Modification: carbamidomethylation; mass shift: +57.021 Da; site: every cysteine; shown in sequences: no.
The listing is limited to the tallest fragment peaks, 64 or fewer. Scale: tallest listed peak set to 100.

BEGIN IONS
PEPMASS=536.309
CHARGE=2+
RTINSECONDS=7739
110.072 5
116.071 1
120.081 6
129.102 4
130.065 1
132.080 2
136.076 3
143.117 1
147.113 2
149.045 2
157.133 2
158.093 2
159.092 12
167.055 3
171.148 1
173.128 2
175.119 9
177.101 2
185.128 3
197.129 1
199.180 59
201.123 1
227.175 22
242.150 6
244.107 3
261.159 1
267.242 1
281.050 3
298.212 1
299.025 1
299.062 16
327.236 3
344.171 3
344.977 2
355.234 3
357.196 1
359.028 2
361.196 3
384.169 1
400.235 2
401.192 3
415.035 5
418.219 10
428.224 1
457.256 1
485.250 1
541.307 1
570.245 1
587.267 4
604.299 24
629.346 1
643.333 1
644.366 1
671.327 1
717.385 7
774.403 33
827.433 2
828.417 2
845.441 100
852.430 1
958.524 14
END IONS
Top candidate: LLAGLWGWR (99%)
Theoretical neutral mass: 1070.6025 Da; Order taken from the database: none
Fragment matches:
* 175.119 = y1
* 361.196 = y2
* 418.219 = y3
* 604.299 = y4
* 717.385 = y5
* 774.403 = y6
* 845.441 = y7
* 958.524 = y8
* 227.175 = b2
* 298.212 = b3
* 355.234 = b4
* 158.093 = y1-NH3
* 344.171 = y2-NH3
* 401.192 = y3-NH3
* 587.267 = y4-NH3
* 828.417 = y7-NH3
* 199.180 = a2
* 327.236 = a4
* 157.133 = internal LA-CO
* 185.128 = internal LA
* 242.150 = internal LAG
* 244.107 = internal WG
* 159.092 = imm. W

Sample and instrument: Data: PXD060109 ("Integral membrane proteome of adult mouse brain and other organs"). Sample from Mus musculus. Protein cleavage by trypsin.